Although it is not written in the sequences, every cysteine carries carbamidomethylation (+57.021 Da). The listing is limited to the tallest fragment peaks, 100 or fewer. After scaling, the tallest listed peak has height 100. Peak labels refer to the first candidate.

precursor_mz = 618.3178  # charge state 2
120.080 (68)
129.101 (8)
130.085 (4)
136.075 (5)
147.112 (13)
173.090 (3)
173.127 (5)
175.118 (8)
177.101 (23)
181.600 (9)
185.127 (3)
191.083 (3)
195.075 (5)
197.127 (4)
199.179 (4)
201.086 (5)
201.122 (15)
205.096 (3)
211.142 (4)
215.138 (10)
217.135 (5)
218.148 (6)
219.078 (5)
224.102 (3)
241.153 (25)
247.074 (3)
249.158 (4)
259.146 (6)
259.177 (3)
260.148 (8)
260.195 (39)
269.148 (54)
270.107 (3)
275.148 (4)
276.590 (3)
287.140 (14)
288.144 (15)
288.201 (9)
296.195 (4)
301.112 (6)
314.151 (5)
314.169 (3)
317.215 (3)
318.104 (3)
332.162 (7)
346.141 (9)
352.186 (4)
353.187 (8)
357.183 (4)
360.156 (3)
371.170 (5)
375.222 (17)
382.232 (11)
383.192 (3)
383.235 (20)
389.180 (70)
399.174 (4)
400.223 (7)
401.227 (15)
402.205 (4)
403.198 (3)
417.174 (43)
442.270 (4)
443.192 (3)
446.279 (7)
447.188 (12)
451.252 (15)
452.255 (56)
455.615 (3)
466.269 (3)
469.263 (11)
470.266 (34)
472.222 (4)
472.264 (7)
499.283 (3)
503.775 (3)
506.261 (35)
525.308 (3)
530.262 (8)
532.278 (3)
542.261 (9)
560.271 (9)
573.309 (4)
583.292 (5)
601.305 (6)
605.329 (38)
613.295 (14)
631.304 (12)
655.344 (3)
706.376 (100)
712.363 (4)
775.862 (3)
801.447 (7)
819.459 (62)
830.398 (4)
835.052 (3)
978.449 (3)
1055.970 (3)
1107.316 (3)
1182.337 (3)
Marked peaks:
ion	m/z
immonium F	120.080
y1-H2O+	129.101
y1-NH3+	130.085
y1+	147.112
internal-TV-CO	173.127
internal-GF-CO	177.101
b2-H2O+	195.075
internal-LT-H2O	197.127
internal-TV	201.122
internal-GF	205.096
internal-LT	215.138
internal-MD-CO	219.078
internal-MD	247.074
y2+	260.195
b3+	270.107
internal-TVM-H2O	314.151
internal-TVM	332.162
internal-VMD	346.141
internal-MDL	360.156
y3+	375.222
a4+	389.180
y7-H2O++	401.227
b4+	417.174
internal-TVMD	447.188
y4+	506.261
b5+	530.262
y5+	605.329
b6-H2O+	613.295
b6+	631.304
y6+	706.376
b7-H2O+	712.363
y7-H2O+	801.447
y7+	819.459
Sequences that fit:
1) (pyro)-QTGFLTVMDLK | very strong
Modifications: cyclisation to pyroglutamate on the N-terminus
Elemental formula: C56H90N12O17S
Calculated mass: 1234.6268 Da
Precursor mass error: -4.6 ppm
Share of listed intensity explained: 57%
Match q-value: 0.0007
Neutral mass: 1234.621 Da
Order not fixed by the main ion series: Q1-G3

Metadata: Digestion was done with trypsin. Data were collected with HCD fragmentation on Orbitrap Fusion Lumos.